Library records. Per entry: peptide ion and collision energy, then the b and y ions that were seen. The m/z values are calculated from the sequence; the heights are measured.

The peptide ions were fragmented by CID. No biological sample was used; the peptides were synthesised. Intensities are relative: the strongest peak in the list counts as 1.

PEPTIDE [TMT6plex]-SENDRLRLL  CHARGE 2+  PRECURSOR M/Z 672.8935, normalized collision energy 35
317.202: 0.03 (b1)
401.287: 0.05 (y3)
446.245: 0.13 (b2)
450.275: 0.03 (y7^2)
472.754: 0.03 (b6^2)
514.371: 0.16 (y4)
550.804: 0.32 (b7^2)
560.288: 0.21 (b3)
607.346: 1.00 (b8^2)
675.315: 0.05 (b4)
785.499: 0.03 (y6)
831.416: 0.03 (b5)
899.542: 0.08 (y7)
944.500: 0.03 (b6)

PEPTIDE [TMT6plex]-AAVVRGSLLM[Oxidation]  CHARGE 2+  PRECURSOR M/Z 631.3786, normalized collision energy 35
279.137: 0.07 (y2)
301.207: 0.10 (b1)
363.745: 0.05 (b5^2)
372.244: 0.10 (b2)
392.221: 0.01 (y3)
435.772: 0.05 (b7^2)
471.313: 0.17 (b3)
479.253: 0.04 (y4)
481.279: 0.07 (y9^2)
492.314: 0.13 (b8^2)
536.275: 0.39 (y5)
548.856: 1.00 (b9^2)
570.381: 0.08 (b4)
692.376: 0.04 (y6)
726.482: 0.05 (b5)
791.444: 0.07 (y7)
870.536: 0.02 (b7)
890.513: 0.08 (y8)
961.550: 0.12 (y9)
983.620: 0.05 (b8)
1096.704: 0.06 (b9)

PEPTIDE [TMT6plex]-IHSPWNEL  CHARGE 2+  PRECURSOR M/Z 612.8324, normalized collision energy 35
343.254: 0.04 (b1)
375.187: 0.03 (y3)
425.742: 0.06 (b5^2)
480.313: 0.18 (b2)
482.764: 0.30 (b6^2)
547.285: 1.00 (b7^2)
561.267: 0.01 (y4)
567.345: 0.37 (b3)
658.320: 0.22 (y5)
664.398: 0.01 (b4)
745.352: 0.11 (y6)
850.477: 0.17 (b5)
882.410: 0.02 (y7)
964.520: 0.05 (b6)

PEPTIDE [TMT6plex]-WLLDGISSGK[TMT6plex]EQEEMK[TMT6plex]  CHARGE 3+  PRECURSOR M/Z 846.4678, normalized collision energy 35
376.276: 0.08 (y1)
416.250: 0.13 (b1)
507.316: 0.09 (y2)
529.334: 0.13 (b2)
636.359: 0.08 (y3)
642.418: 0.09 (b3)
690.384: 0.03 (y7^2)
718.895: 0.06 (y8^2)
757.445: 0.57 (b4)
758.450: 0.31 (b10^2)
762.411: 0.10 (y9^2)
765.401: 0.06 (y4)
805.927: 0.12 (y10^2)
814.466: 0.27 (b5)
822.972: 0.14 (b11^2)
862.469: 0.03 (y11^2)
887.001: 0.05 (b12^2)
890.979: 1.00 (y12^2)
893.460: 0.09 (y5)
927.550: 0.07 (b6)
948.493: 0.20 (y13^2)
951.522: 0.11 (b13^2)
1005.035: 0.24 (y14^2)
1014.582: 0.04 (b7)
1016.044: 0.09 (b14^2)
1022.503: 0.05 (y6)
1061.577: 0.23 (y15^2)
1081.564: 0.06 (b15^2)
1101.614: 0.01 (b8)
1158.636: 0.01 (b9)
1436.782: 0.01 (y8)
1610.846: 0.01 (y10)

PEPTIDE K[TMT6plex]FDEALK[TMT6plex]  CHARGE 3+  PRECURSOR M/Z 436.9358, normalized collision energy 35
245.184: 0.08 (y2^2)
280.702: 0.03 (y3^2)
310.684: 0.41 (b3^2)
345.223: 0.02 (y4^2)
375.205: 0.13 (b4^2)
376.276: 1.00 (y1)
402.737: 0.05 (y5^2)
410.724: 0.25 (b5^2)
467.266: 0.24 (b6^2)
476.271: 0.07 (y6^2)
489.360: 0.71 (y2)
505.334: 0.06 (b2)
560.397: 0.22 (y3)
620.361: 0.17 (b3)
689.440: 0.08 (y4)
749.403: 0.04 (b4)
820.440: 0.04 (b5)

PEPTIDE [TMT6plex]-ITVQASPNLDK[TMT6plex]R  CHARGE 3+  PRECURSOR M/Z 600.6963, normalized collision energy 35
175.119: 0.03 (y1)
266.692: 1.00 (y2^2)
324.206: 0.03 (y3^2)
343.254: 0.12 (b1)
380.748: 0.02 (y4^2)
444.302: 0.07 (b2)
486.295: 0.15 (y6^2)
529.811: 0.09 (y7^2)
532.377: 0.09 (y2)
543.370: 0.11 (b3)
565.330: 0.07 (y8^2)
629.359: 0.06 (y9^2)
647.404: 0.02 (y3)
671.429: 0.09 (b4)
742.466: 0.09 (b5)
813.485: 0.18 (b11^2)
829.498: 0.15 (b6)
926.551: 0.01 (b7)
971.584: 0.06 (y6)
1040.594: 0.01 (b8)
1058.616: 0.01 (y7)
1129.653: 0.01 (y8)
1153.678: 0.01 (b9)
1268.705: 0.21 (b10)